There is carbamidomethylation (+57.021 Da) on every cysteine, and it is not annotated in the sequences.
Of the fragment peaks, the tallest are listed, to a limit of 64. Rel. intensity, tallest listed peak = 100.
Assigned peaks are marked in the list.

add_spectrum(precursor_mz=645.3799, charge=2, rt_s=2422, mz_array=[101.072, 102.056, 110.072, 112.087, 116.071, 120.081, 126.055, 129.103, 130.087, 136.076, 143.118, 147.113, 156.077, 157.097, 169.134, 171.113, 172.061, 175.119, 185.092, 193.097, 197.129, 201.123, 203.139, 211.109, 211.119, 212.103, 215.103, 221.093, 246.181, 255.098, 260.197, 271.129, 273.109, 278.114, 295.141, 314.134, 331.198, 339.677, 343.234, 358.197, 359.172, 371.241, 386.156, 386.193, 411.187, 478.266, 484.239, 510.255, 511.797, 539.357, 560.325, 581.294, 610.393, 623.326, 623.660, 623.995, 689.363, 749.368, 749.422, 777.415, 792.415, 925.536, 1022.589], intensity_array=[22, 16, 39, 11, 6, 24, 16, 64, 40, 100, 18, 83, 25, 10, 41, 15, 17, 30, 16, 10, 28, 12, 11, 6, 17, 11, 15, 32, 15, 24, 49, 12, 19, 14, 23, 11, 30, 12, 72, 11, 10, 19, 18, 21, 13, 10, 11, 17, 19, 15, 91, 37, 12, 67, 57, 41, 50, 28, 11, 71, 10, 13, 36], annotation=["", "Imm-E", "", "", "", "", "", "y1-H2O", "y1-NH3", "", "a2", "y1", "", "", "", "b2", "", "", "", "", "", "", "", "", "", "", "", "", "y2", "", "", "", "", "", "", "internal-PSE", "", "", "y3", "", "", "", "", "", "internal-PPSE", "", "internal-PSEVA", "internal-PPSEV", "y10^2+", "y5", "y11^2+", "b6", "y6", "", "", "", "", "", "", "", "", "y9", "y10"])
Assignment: VAPPSEVAPVPVK
ID confidence: very strong
Could also be: none
PTMs: none
Molecular formula: C60H100N14O17
Monoisotopic mass: 1288.7391 Da
Precursor error: +4.8 ppm
Explained intensity: 35%
Bonds covered: 9 of 12
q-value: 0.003
Specificity: one end was not made by the enzyme
Order not fixed by the main ion series: V1-A2, S5-E6, P9-V10

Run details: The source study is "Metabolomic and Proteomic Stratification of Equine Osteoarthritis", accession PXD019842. Sample source (organism): Equus caballus. Proteolytic enzyme: trypsin. MS instrument: Q Exactive.